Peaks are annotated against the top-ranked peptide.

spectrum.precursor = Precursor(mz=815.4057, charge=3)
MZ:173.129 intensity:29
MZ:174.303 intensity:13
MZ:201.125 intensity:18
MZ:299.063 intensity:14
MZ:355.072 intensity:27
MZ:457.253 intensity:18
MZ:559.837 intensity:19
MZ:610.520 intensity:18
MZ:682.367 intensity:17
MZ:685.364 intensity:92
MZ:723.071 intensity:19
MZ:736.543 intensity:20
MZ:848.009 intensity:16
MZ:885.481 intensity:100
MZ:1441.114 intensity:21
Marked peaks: 457.25 y4, 685.36 y6 +VE, 885.48 y8 +SI, 201.13 b2 +SI, 173.13 a2
Top hit: SIEWDLEDLDETISIVEANPR
Chance of being right: 0.60
Close rivals: something unlisted, probability 0.40

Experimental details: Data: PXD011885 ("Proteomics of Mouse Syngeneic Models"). Source species: Mus musculus. Digestion of the proteins employed trypsin. The peptide ions were fragmented by HCD; the mass spectrometer was Q Exactive.